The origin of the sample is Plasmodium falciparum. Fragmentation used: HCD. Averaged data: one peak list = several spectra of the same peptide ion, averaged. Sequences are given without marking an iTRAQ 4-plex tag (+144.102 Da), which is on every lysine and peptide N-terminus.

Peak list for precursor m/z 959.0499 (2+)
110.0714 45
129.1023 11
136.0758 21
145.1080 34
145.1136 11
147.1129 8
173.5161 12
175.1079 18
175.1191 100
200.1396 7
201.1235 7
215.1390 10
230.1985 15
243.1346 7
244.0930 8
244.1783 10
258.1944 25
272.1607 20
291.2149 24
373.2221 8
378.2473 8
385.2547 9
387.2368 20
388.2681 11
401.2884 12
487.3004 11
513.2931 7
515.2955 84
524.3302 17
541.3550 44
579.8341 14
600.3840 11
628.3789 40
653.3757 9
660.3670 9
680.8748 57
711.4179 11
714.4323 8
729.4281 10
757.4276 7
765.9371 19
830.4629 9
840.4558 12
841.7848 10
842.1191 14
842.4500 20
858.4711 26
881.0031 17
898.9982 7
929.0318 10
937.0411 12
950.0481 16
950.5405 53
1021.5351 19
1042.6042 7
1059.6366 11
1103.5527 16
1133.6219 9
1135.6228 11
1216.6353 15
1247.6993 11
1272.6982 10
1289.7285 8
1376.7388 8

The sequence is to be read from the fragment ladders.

The neutral mass calculated from the precursor m/z 959.0499 and charge 2+ is 1916.085 Da.

From a start of water plus a proton (19.018), the y ions read from the C-terminal end:
y1 175.1191: +156.1013 = R
y? 541.3550: +366.2359 = a gap, not read here
y? 1059.6366: +518.2816 = a gap, not read here
y? 1289.7285: +230.0919 = possibly E + T, or M + V
MH+ - last y ion: 627.36 = a gap, not read here

b series | from N-terminus | start H+ (1.007):
b1 258.1944: +257.1871 = L/I with the terminal +144.10
b2 387.2368: +129.0424 = E
b3 515.2955: +128.0587 = Q
b4 628.3789: +113.0834 = L/I
b5 729.4281: +101.0492 = T
b6 858.4711: +129.0430 = E
b7 1021.5351: +163.0640 = Y
b9 1247.6993: +226.1642 = tentatively L/I + L/I
b10 1376.7388: +129.0395 = E

The steps fix LEQLTEY<226.1642>E<366.2359>R, where a mass stands for residues that they leave open. Read L as L or I.

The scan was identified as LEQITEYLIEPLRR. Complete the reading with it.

LI weighs 226.168, for the gap of 226.1642.
PLR weighs 366.238, for the gap of 366.2359.
The peptide's calculated mass is 1916.085 Da.

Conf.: secure
Labelled peaks: {"Y immonium": 136.0758, "intact tag": 145.1080, "y(1)": 175.1191, "int IT": 215.1390, "a(1)": 230.1985, "int IE": 243.1346, "b(1)": 258.1944, "b(2)": 387.2368, "a(3)": 487.3004, "b(3)": 515.2955, "y(4)-NH3": 524.3302, "y(4)": 541.3550, "a(4)": 600.3840, "b(4)": 628.3789, "y(5)-NH3": 653.3757, "b(5)-H2O": 711.4179, "b(5)": 729.4281, "y(12)-NH3^2": 757.4276, "y(12)^2": 765.9371, "y(13)^2": 830.4629, "b(6)-H2O": 840.4558, "b(6)": 858.4711, "prec-H2O^2": 950.0481, "prec-NH3^2": 950.5405, "b(7)": 1021.5351, "y(8)-NH3": 1042.6042, "y(8)": 1059.6366, "b(9)": 1247.6993, "y(10)-NH3": 1272.6982, "y(10)": 1289.7285, "b(10)": 1376.7388}